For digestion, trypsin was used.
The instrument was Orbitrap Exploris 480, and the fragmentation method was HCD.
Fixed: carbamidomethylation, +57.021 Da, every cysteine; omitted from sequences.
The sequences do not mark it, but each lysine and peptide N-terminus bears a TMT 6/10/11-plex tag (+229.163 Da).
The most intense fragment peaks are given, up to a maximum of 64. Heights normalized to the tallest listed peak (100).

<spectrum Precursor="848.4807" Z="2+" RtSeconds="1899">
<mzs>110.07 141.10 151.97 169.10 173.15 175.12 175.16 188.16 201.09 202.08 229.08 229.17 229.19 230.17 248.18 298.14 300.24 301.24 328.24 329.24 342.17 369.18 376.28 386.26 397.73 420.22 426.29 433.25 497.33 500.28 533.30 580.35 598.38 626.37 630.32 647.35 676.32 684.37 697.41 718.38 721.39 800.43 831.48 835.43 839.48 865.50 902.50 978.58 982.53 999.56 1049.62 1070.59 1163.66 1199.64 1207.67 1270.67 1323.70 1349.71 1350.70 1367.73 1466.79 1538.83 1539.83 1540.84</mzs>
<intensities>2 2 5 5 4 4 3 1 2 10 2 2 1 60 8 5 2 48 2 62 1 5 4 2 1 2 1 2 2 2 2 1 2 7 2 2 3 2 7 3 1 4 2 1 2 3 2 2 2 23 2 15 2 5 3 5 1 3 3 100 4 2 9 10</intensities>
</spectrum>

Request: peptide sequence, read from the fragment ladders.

At charge 2+, a precursor m/z of 848.4807 gives a neutral mass of 1694.947 Da.

Reading the y ions from the C-terminus, with water plus a proton (19.018) as the start:
y1 175.12: +156.10 = R
y(n) 420.22: +245.10 = a mass that would fit M + N
y(n) 533.30: +113.08 = L/I
y(n) 647.35: +114.05 = N
y(n) 718.38: +71.03 = A
y(n) 902.50: +184.12 = a mass that would fit A + L/I
y(n) 999.56: +97.06 = P
y(n) 1070.59: +71.03 = A
y(n) 1199.64: +129.05 = E
y(n) 1270.67: +71.03 = A
y(n) 1367.73: +97.06 = P
Going from the last y ion to the whole peptide (MH+): 328.22 = V with the terminal +229.16

Reading from the N-terminal end, the b series starts at a proton (1.007):
b1 329.24: +328.23 = V with the terminal +229.16
b2 426.29: +97.05 = P
b3 497.33: +71.04 = A
b4 626.37: +129.04 = E
b5 697.41: +71.04 = A
b7 865.50: +168.09 = a mass that would fit A + P
b8 978.58: +113.08 = L/I
b9 1049.62: +71.04 = A
b10 1163.66: +114.04 = N

Given the precursor mass, the b ion at 865.50 and the y ion at 902.50 break bonds that are 71.04 apart: A

From these steps alone: VPAEAPALANL[245.10]R. L is written for L/I.

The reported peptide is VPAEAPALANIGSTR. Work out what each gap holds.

- GST: calculated 245.101, observed 245.10
The peptide's calculated mass is 1694.952 Da.

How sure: firm, 99%
Interpreted peaks:
- y1, 175.12
- y4, 420.22
- y5, 533.30
- y6, 647.35
- y7, 718.38
- y9, 902.50
- y10, 999.56
- y10^2, 500.28
- y11, 1070.59
- y12, 1199.64
- y13, 1270.67
- y14, 1367.73
- y14^2, 684.37
- b1, 329.24
- b2, 426.29
- b3, 497.33
- b4, 626.37
- b5, 697.41
- b7, 865.50
- b8, 978.58
- b9, 1049.62
- b10, 1163.66
- y6-NH3, 630.32
- y10-NH3, 982.53
- y14-H2O, 1349.71
- y14-NH3, 1350.70
- a1, 301.24
- a4, 598.38
- prec-H2O^2, 839.48
- int. PA-CO, 141.10
- int. PA, 169.10
- int. AE, 201.09
- int. PAE, 298.14
- int. PAEA, 369.18
- int. PALANI, 580.35
- tag ion, 230.17